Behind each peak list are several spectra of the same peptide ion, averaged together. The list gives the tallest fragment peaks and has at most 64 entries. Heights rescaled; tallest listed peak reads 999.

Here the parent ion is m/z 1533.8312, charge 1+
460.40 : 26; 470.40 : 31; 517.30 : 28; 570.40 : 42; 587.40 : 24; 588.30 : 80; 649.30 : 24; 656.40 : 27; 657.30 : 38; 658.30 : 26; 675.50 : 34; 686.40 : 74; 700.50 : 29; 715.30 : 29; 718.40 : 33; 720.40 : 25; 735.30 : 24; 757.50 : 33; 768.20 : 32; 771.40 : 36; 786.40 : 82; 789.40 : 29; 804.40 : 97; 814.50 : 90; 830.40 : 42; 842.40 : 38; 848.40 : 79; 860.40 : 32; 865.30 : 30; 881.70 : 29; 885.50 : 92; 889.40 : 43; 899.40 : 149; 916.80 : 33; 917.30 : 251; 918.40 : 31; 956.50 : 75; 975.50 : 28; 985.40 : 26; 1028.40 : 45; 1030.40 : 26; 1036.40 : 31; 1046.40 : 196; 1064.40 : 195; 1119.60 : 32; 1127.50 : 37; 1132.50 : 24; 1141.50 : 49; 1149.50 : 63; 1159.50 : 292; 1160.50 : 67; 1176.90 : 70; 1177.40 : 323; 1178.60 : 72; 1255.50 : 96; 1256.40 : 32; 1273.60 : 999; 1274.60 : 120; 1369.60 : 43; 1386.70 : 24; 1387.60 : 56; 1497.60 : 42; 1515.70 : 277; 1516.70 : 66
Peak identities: 814.50 y8, 885.50 y9 +A, 1119.60 y11 +YA, 1273.60 y13 +PG, 1064.40 b11, 1177.40 b12 +L, 1255.50 y13-H2O, 830.40 b9-H2O, 917.30 b10-H2O, 1046.40 b11-H2O, 1159.50 b12-H2O, 1515.70 parent-H2O, 918.40 b10-H2O iso1, 1160.50 b12-H2O iso1, 1178.60 b12 iso1, 1256.40 y13-H2O iso1
Leading candidate: FLPGYAAGASELPLK 99%
Modifications: none | Monoisotopic mass: 1532.8239 Da | Share of listed intensity explained: 59% | Species: Gallus gallus

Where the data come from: Sample origin: Gallus gallus. The experiment used CID for fragmentation. Fragments were measured at unit resolution, so match them within 0.5 m/z.